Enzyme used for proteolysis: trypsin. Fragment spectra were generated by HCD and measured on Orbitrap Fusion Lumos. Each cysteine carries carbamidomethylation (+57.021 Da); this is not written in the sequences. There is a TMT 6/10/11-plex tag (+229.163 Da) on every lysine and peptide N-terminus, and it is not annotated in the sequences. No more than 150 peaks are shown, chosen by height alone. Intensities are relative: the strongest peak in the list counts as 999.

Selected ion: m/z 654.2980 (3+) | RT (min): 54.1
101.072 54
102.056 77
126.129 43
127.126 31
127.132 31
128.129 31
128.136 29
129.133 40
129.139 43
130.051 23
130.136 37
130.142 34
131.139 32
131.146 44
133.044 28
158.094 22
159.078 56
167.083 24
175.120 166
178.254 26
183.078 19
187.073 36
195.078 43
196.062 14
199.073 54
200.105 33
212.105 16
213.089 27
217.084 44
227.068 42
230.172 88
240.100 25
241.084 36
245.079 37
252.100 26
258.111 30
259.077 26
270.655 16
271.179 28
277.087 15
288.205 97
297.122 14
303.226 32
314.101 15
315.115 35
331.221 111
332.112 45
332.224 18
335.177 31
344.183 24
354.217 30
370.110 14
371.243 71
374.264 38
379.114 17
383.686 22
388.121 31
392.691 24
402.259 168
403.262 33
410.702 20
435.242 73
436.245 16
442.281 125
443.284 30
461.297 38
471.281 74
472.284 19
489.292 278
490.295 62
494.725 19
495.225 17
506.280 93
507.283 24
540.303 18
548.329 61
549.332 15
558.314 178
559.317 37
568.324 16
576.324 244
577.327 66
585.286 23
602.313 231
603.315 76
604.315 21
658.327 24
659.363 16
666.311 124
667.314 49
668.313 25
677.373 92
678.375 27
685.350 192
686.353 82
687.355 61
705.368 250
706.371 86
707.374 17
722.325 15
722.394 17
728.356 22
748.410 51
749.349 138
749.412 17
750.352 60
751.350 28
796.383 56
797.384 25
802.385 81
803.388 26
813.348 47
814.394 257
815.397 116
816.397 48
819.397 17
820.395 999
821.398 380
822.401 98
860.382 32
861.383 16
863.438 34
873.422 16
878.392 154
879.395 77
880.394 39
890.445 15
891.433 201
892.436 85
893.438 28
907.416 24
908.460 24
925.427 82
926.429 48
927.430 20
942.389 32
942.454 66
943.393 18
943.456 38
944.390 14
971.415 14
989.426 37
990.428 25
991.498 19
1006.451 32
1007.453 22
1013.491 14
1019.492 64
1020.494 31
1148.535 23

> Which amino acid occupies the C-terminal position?
Arginine, symbol R.

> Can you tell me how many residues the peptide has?
15 residues.

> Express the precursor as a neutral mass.
1959.872 Da, obtained as 3 × (m/z − 1.00728).

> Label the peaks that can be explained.
| m/z | ion |
|---|---|
| 175.120 | y(1) |
| 288.205 | y(2) |
| 435.242 | y(3) |
| 506.280 | y(4) |
| 666.311 | y(5) |
| 813.348 | y(6) |
| 942.389 | y(7) |
| 331.221 | b(1) |
| 402.259 | b(2) |
| 489.292 | b(3) |
| 576.324 | b(4) |
| 705.368 | b(5) |
| 820.395 | b(6) |
| 891.433 | b(7) |
| 1019.492 | b(8) |
| 1148.535 | b(9) |
| 158.094 | y(1)-NH3 |
| 271.179 | y(2)-NH3 |
| 371.243 | y(3)-CH4SO |
| 442.281 | y(4)-CH4SO |
| 602.313 | y(5)-CH4SO |
| 749.349 | y(6)-CH4SO |
| 878.392 | y(7)-CH4SO |
| 1006.451 | y(8)-CH4SO |
| 471.281 | b(3)-H2O |
| 558.314 | b(4)-H2O |
| 802.385 | b(6)-H2O |
| 873.422 | b(7)-H2O |
| 303.226 | a(1) |
| 374.264 | a(2) |
| 461.297 | a(3) |
| 548.329 | a(4) |
| 677.373 | a(5) |
| 863.438 | a(7) |
| 991.498 | a(8) |
| 159.078 | int AS |
| 187.073 | int DA |
| 199.073 | int SE-H2O |
| 200.105 | int AQ |
| 217.084 | int SE |
| 227.068 | int ED-H2O |
| 240.100 | int QE-H2O |
| 245.079 | int ED |
| 258.111 | int QE |
| 259.077 | int EM[+15.9949]-H2O |
| 277.087 | int EM[+15.9949] |
| 314.101 | int SED-H2O |
| 332.112 | int SED |
| 379.114 | int M[+15.9949]CA |
| 101.072 | imm. Q |
| 102.056 | imm. E |
| 133.044 | imm. C(cam) |
| 230.172 | cleaved tag |
| 126.129 | reporter |
| 127.126 | reporter |
| 127.132 | reporter |
| 128.129 | reporter |
| 128.136 | reporter |
| 129.133 | reporter |
| 129.139 | reporter |
| 130.136 | reporter |
| 130.142 | reporter |
| 131.139 | reporter |
| 131.146 | reporter |
| 332.224 | b(1) 13C |
| 403.262 | b(2) 13C |
| 436.245 | y(3) 13C |
| 443.284 | y(4)-CH4SO 13C |
| 472.284 | b(3)-H2O 13C |
| 490.295 | b(3) 13C |
| 507.283 | y(4) 13C |
| 549.332 | a(4) 13C |
| 559.317 | b(4)-H2O 13C |
| 577.327 | b(4) 13C |
| 603.315 | y(5)-CH4SO 13C |
| 604.315 | y(5)-CH4SO 13C2 |
| 667.314 | y(5) 13C |
| 668.313 | y(5) 13C2 |
| 678.375 | a(5) 13C |
| 706.371 | b(5) 13C |
| 707.374 | b(5) 13C2 |
| 750.352 | y(6)-CH4SO 13C |
| 751.350 | y(6)-CH4SO 13C2 |
| 803.388 | b(6)-H2O 13C |
| 821.398 | b(6) 13C |
| 822.401 | b(6) 13C2 |
| 879.395 | y(7)-CH4SO 13C |
| 880.394 | y(7)-CH4SO 13C2 |
| 892.436 | b(7) 13C |
| 893.438 | b(7) 13C2 |
| 943.393 | y(7) 13C |
| 944.390 | y(7) 13C2 |
| 1007.453 | y(8)-CH4SO 13C |
| 1020.494 | b(8) 13C |

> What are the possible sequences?
TASSEDAQEM[+15.9949]CAM[+15.9949]IR
Confidence: 99%
Also possible: none

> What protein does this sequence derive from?
Triosephosphate isomerase (tpiA, B8FXW1), residues 179 to 193.

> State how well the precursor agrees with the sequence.
Calculated m/z: 654.2919; error: +9.3 ppm.

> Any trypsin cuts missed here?
Zero missed sites.

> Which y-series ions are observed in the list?
y1, y2, y3, y4, y5, y6 and y7.